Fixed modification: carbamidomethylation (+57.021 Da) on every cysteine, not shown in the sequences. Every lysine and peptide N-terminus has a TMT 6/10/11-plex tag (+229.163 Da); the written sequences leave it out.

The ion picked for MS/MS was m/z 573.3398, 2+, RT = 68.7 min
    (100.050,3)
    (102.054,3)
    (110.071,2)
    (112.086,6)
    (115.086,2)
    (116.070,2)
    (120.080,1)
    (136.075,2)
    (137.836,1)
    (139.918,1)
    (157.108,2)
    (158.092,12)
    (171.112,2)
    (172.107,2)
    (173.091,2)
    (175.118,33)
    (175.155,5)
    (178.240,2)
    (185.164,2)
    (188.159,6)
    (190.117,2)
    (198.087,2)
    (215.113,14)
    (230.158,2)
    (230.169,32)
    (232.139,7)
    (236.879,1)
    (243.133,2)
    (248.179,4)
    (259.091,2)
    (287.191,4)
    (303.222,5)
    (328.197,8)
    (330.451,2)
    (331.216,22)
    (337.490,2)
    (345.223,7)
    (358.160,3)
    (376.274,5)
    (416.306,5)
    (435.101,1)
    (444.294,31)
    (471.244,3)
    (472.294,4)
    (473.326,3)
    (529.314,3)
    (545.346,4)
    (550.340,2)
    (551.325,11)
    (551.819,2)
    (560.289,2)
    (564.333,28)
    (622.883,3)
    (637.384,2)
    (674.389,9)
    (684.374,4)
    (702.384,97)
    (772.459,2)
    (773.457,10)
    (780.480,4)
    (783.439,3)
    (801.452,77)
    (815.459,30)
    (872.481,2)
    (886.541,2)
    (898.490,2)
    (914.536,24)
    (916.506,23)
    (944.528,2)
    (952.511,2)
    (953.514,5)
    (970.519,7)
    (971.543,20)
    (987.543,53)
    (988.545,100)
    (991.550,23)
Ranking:
1. TIEEVIGR | 99%
Calculated mass: 1144.6655 Da
Precursor mass error: -0.4 ppm
Matched intensity: 56%
Bonds covered: 5 of 7
Source protein: Aldehyde dehydrogenase domain-containing protein (ALDH2, A0ABI8ADG5)
Position in protein: 429-436
Taxon: Felis catus
Neutral mass: 1144.665 Da
Identified fragments:
175.118: y1
232.139: y2
345.223: y3
815.459: y7
331.216: b1
702.384: b4
801.452: b5
914.536: b6
157.108: y1-H2O
158.092: y1-NH3
215.113: y2-NH3
328.197: y3-NH3
684.374: b4-H2O
783.439: b5-H2O
303.222: a1
416.306: a2
545.346: a3
674.389: a4
773.457: a5
886.541: a6
564.333: precursor-H2O++
171.112: int. IG
243.133: int. IE
259.091: int. EE
358.160: int. EEV
471.244: int. IEEV
102.054: imm. E
112.086: imm. R-NH3
230.169: whole tag

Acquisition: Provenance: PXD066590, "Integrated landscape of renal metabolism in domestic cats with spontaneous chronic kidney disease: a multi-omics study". The sample was taken from Felis catus. Recorded for this sample: material: kidney cortex. Enzyme used for proteolysis: trypsin. Measured on Orbitrap Fusion Lumos.